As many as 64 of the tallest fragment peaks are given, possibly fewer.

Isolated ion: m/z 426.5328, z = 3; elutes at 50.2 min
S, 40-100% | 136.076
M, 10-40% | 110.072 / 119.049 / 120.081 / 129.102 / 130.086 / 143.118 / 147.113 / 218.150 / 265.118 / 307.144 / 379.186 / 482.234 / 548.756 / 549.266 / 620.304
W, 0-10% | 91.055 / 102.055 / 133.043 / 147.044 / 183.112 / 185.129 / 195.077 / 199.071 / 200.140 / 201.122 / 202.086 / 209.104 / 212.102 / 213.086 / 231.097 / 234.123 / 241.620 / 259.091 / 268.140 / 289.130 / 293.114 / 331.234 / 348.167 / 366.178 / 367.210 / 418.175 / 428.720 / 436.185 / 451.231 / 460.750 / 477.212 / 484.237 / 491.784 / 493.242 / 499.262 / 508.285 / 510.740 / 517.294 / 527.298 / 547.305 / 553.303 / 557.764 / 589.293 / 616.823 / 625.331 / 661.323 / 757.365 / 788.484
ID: YEEVHALEC[+57.0215]K (prob. 99%)
Elemental formula: C55H84N14O19S | Explained intensity: 65% | Cleavages seen: 9 of 9 | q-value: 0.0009 | Protein match: Nucleosome assembly protein 1-like 1 (NEMVEDRAFT_v1g236778, A7RZK7) | Protein's organism: Nematostella vectensis | Neutral mass: 1276.577 Da
Ion assignments: 102.055: imm(E) | 110.072: imm(H) | 129.102: y1-H2O | 130.086: y1-NH3 | 133.043: imm(C(cam)) | 136.076: imm(Y) | 147.113: y1 | 185.129: internal AL | 209.104: internal HA | 231.097: internal EE-CO | 259.091: internal EE | 265.118: a2 | 289.130: y2-H2O | 293.114: b2 | 307.144: y2 | 348.167: internal EVH-H2O | 366.178: internal EVH | 379.186: y6 2+ | 418.175: y3-H2O | 428.720: y7 2+ | 436.185: y3 | 451.231: internal HALE | 484.237: y8-H2O 2+ | 493.242: y8 2+ | 548.756: y9-H2O 2+ | 549.266: y4 | 557.764: y9 2+ | 620.304: y5 | 757.365: y6

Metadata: Sample organism: Nematostella vectensis. Digested with trypsin. Fragment spectra were generated by HCD and measured on Q Exactive.